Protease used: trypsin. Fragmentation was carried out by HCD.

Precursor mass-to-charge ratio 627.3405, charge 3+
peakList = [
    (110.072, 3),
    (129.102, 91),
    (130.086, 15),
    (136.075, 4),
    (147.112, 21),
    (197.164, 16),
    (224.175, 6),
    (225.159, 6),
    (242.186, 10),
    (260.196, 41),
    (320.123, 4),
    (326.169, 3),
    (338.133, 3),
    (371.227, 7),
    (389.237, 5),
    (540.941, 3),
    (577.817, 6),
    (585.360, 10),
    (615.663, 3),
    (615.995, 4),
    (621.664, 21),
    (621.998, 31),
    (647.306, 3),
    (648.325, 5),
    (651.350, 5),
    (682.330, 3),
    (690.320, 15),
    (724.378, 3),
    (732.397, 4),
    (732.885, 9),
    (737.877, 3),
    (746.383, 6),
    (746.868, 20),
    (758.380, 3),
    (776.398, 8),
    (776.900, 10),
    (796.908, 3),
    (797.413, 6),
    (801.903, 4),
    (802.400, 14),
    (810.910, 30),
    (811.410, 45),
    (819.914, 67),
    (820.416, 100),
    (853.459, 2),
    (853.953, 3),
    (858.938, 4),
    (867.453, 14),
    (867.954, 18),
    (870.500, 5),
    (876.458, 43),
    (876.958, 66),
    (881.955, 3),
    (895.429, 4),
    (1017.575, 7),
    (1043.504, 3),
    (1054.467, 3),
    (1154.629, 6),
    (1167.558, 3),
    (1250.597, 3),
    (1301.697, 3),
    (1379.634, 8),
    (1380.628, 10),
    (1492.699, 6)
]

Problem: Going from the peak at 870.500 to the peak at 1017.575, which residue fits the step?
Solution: For a gap of 147.075, the match is phenylalanine (F), with residue mass 147.068.

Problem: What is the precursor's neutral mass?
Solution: Evaluating 3 × (m/z − 1.00728) gives 1879.000 Da.

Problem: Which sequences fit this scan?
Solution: KLSSYFHFREPVELK - 99%

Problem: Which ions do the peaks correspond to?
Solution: 110.07 = Imm-H; 129.10 = y1-H2O; 130.09 = y1-NH3; 136.08 = Imm-Y; 147.11 = y1; 224.18 = b2-H2O; 225.16 = b2-NH3; 242.19 = b2; 260.20 = y2; 320.12 = int SSY-H2O; 326.17 = int EPV; 338.13 = int SSY; 371.23 = y3-H2O; 389.24 = y3; 577.82 = y9++; 585.36 = y5; 621.66 = precursor-NH3+++; 622.00 = precursor-NH3+++ isotope; 648.33 = b10++; 651.35 = y10++; 732.89 = y11++; 737.88 = b12-NH3++; 746.38 = b12++; 776.40 = y12++; 776.90 = y12++ isotope; 801.90 = b13-H2O++; 802.40 = b13-NH3++; 810.91 = b13++; 811.41 = b13++ isotope; 819.91 = y13++; 820.42 = y13++ isotope; 858.94 = b14-NH3++; 867.45 = b14++; 867.95 = b14++ isotope; 870.50 = y7; 876.46 = y14++; 876.96 = y14++ isotope; 1017.58 = y8; 1154.63 = y9; 1301.70 = y10

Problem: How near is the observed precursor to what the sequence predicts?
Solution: +0.2 ppm, based on a calculated m/z of 627.3403.

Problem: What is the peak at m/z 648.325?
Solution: m/z 648.325 corresponds to b10++, i.e. the first 10 residues (KLSSYFHFRE), charge 2+.

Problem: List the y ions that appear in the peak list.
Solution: y1, y2, y3, y5, y7, y8, y9, y10, y11, y12, y13 and y14.

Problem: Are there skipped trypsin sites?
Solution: 2, namely after K1 and R9.